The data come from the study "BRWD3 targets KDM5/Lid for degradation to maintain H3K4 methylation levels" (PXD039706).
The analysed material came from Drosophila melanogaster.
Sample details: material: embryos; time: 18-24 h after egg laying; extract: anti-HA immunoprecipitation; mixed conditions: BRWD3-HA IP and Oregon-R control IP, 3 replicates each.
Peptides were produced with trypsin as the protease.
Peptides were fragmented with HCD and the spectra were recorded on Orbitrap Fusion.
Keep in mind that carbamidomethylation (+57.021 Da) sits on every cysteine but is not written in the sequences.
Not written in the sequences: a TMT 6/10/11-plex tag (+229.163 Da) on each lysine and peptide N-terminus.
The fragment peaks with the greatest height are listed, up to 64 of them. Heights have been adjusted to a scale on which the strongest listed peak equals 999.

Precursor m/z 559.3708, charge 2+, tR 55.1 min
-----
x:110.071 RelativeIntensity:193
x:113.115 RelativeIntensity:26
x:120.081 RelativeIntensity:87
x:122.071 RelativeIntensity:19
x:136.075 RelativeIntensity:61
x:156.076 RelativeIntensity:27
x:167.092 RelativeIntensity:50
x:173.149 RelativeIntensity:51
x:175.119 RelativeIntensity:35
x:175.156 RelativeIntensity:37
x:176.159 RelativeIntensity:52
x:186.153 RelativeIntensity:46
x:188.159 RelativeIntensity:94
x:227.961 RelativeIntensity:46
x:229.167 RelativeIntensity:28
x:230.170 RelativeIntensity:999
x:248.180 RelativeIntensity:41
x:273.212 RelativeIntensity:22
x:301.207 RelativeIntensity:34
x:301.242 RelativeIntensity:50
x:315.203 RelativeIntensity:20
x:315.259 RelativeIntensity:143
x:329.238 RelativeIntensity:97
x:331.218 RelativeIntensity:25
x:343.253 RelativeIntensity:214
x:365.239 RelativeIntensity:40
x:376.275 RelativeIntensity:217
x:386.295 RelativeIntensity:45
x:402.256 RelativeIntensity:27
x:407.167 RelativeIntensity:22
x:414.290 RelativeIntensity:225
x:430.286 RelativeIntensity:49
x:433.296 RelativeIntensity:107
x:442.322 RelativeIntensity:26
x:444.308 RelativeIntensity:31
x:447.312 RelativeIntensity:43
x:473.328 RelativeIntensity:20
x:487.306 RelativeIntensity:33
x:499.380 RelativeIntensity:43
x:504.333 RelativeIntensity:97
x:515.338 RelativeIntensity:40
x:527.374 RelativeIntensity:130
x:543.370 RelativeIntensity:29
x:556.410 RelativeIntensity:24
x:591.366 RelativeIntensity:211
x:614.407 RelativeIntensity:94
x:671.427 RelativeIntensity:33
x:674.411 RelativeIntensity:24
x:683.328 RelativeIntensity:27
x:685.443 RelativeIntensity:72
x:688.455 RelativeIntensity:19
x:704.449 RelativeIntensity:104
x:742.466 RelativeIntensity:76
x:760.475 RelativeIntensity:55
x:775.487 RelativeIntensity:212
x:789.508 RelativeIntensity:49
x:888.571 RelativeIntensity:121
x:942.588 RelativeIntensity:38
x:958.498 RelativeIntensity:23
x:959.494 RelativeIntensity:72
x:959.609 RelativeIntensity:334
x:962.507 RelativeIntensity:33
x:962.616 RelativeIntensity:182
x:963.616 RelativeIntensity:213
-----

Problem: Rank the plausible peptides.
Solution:
* LALSAGK (confidence 99%)

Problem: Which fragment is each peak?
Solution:
230.170  tag ion
315.259  a1
343.253  b1
376.275  y1
386.295  a2
414.290  b2
433.296  y2
487.306  y3-NH3
499.380  a3
504.333  y3
527.374  b3
591.366  y4
614.407  b4
685.443  b5
704.449  y5
742.466  b6
775.487  y6

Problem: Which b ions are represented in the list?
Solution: b1, b2, b3, b4, b5 and b6.

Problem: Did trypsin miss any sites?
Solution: No.

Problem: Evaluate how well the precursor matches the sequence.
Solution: Using the theoretical m/z of 559.3709, one obtains an error of -0.2 ppm.